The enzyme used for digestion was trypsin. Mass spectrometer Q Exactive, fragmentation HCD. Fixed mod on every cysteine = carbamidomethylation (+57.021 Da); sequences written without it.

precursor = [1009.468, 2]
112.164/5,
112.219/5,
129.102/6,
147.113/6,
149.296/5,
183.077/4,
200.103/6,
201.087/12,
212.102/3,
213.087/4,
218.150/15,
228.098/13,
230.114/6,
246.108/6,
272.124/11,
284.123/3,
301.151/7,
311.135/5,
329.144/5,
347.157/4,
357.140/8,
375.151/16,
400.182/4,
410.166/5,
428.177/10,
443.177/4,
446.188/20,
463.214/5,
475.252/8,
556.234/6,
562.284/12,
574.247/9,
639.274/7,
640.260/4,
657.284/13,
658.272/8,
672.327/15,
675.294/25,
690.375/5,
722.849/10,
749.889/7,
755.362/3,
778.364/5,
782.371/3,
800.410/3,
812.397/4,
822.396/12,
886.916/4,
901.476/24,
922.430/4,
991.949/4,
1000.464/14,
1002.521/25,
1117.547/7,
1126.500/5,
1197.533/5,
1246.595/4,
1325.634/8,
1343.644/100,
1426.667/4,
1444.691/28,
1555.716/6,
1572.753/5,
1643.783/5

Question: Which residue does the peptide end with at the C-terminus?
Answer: Lysine, written K.

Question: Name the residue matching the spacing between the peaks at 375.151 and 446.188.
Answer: Gap of 71.037 observed, consistent with residue mass 71.037 for alanine (A).

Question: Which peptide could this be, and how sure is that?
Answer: SSAEAQTPEDTPNKSGAEAK
Estimated probability: 0.99

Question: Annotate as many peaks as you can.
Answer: 129.102 y1-18; 147.113 y1; 183.077 int(AE-18); 200.103 int(AQ); 201.087 int(AE); 212.102 int(PN); 218.150 y2; 228.098 b3-18; 230.114 int(QT); 246.108 b3; 272.124 int(AEA); 301.151 int(AQT); 311.135 int(EAQ-18); 329.144 int(EAQ); 347.157 a4; 357.140 b4-18; 375.151 b4; 400.182 int(AEAQ); 428.177 b5-18; 443.177 int(TPED); 446.188 b5; 475.252 y5; 556.234 b6-18; 562.284 y6; 574.247 b6; 657.284 b7-18; 658.272 b7-17; 672.327 y13^2+; 675.294 b7; 690.375 y7; 722.849 y14^2+; 778.364 y15-17^2+; 822.396 y16^2+; 886.916 y17^2+; 901.476 y9; 922.430 y18^2+; 1000.464 p-18^2+; 1002.521 y10; 1117.547 y11; 1246.595 y12; 1325.634 y13-18; 1343.644 y13; 1444.691 y14; 1555.716 y15-17; 1572.753 y15; 1643.783 y16

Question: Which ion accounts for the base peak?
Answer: m/z 1343.644 is labelled y13, which refers to the last 13 residues (PEDTPNKSGAEAK), charge 1+.

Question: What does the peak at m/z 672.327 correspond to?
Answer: At m/z 672.327 the ion is y13^2+, which denotes the last 13 residues (PEDTPNKSGAEAK), charge 2+.